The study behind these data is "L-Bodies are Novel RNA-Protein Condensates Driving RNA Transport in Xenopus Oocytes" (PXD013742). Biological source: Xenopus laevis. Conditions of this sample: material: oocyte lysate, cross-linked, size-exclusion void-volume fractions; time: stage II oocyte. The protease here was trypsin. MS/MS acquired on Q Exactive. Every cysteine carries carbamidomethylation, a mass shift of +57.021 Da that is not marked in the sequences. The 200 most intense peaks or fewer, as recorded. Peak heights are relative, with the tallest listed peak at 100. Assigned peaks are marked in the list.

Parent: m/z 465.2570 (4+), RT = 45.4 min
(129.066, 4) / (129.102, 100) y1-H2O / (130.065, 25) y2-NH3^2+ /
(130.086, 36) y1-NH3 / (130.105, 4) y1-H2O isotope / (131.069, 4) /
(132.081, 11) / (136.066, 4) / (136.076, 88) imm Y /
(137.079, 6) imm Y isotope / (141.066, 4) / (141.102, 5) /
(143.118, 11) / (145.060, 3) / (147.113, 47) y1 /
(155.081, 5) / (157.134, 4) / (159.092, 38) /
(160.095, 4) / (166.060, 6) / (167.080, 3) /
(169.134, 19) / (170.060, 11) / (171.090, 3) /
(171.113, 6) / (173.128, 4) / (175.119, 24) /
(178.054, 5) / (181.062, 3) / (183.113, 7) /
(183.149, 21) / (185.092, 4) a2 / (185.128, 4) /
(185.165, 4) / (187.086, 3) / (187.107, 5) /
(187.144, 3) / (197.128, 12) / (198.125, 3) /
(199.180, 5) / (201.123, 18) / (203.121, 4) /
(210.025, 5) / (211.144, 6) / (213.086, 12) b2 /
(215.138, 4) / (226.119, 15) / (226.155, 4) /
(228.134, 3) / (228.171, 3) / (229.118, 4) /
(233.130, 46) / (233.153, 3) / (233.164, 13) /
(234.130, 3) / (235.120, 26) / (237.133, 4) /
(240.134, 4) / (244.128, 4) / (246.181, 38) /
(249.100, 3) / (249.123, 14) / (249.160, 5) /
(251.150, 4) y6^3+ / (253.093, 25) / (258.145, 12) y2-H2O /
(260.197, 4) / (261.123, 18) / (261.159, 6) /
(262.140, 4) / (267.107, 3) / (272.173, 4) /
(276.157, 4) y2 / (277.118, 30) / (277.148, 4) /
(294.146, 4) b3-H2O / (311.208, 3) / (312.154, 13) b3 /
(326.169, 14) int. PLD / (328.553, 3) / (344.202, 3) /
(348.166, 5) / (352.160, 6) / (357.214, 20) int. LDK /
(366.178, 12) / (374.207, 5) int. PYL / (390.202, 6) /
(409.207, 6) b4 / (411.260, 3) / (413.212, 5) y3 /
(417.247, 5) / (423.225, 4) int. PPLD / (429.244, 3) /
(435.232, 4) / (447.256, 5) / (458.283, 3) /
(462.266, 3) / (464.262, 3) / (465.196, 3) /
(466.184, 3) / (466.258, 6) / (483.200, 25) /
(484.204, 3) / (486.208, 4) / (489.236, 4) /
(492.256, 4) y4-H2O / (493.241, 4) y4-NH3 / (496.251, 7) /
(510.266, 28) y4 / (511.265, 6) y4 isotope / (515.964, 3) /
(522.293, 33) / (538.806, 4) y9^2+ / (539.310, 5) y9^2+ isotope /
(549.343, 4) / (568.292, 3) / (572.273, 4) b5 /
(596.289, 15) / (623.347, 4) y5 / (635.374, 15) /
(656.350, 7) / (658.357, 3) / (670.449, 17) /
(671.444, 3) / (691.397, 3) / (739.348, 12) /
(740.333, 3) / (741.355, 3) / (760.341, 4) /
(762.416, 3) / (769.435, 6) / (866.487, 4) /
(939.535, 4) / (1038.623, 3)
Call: DPVPYLPPLDKLPHEK, probability 99%
Modifications: none; Calculated mass: 1857.0036 Da; Precursor mass error: -2.5 ppm; Intensity explained: 36%; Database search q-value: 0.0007; Neutral mass: 1856.999 Da; Order not shown by the fragments: D1-P2, L6-P7, P8-D10